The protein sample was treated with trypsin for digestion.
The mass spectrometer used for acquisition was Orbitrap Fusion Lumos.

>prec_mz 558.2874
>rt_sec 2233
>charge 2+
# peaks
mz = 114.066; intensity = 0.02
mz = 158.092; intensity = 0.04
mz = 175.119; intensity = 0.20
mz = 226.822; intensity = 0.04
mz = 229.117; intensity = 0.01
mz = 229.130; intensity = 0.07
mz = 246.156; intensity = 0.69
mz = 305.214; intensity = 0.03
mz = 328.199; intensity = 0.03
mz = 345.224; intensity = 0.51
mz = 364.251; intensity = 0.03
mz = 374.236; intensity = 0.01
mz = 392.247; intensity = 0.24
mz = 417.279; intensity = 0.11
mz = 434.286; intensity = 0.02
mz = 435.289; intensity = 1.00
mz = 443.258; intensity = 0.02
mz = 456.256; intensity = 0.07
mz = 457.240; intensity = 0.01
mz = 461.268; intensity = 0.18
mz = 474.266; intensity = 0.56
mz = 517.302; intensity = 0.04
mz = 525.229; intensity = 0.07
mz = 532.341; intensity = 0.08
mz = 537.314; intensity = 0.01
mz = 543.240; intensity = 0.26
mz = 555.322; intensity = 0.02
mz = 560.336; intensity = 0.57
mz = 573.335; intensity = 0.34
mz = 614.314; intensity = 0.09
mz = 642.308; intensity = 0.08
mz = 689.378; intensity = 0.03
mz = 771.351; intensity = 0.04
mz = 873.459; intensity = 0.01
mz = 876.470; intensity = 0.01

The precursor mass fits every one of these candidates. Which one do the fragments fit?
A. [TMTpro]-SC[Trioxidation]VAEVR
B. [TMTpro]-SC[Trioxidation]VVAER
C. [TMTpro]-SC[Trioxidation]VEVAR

Answer: C, [TMTpro]-SC[Trioxidation]VEVAR.

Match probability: 90%
Assignments: {"y1-NH3": 158.092, "y1": 175.119, "internal VE": 229.117, "y2-NH3": 229.130, "y2": 246.156, "intact tag": 305.214, "y3-NH3": 328.199, "y3": 345.224, "a1": 364.251, "b1": 392.247, "y4-H2O": 456.256, "y4-NH3": 457.240, "y4": 474.266, "b2-H2O": 525.229, "b2": 543.240, "y5-H2O": 555.322, "y5": 573.335, "a3": 614.314, "b3": 642.308, "b4": 771.351}